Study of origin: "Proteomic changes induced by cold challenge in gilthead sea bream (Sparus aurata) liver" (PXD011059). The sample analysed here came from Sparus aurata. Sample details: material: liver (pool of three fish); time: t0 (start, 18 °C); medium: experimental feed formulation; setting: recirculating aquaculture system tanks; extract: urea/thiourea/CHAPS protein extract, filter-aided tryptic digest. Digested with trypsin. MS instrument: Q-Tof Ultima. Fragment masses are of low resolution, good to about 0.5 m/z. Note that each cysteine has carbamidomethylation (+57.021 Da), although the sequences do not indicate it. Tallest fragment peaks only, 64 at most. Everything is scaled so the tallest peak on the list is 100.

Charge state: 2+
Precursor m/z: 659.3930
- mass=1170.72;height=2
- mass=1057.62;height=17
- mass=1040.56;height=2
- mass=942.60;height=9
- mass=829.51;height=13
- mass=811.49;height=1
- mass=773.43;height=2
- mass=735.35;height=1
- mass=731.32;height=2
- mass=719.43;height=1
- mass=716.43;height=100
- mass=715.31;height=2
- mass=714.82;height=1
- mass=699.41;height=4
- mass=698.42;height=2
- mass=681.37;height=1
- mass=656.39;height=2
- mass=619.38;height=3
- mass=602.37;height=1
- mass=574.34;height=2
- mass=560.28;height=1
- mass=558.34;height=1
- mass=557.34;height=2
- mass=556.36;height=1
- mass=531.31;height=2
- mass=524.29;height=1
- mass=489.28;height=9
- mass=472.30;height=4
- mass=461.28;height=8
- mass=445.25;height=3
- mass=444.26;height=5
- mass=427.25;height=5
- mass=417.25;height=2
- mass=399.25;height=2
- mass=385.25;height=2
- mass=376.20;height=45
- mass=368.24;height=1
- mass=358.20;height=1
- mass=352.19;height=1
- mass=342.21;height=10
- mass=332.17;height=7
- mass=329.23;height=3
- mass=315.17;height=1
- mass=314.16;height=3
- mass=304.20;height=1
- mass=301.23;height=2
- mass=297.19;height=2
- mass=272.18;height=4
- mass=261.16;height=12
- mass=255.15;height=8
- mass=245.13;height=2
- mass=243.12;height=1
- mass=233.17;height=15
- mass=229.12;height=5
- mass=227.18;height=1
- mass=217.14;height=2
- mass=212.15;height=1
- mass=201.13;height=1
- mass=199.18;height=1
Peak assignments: [(233.17, "a2"), (255.15, "y2-NH3"), (261.16, "b2"), (272.18, "y2"), (301.23, "y5-H2O²⁺"), (376.20, "b3"), (461.28, "a4"), (472.30, "y4"), (489.28, "b4"), (619.38, "y5"), (698.42, "y6-H2O"), (716.43, "y6"), (829.51, "y7"), (942.60, "y8"), (1057.62, "y9")]
Proposed peptide: FLDLIPFSLPR
Estimated confidence: very high, 99%
Molecular formula: C65H100N14O15
Monoisotopic mass: 1316.7493 Da
Intensity explained: 72%
Precursor neutral mass: 1316.771 Da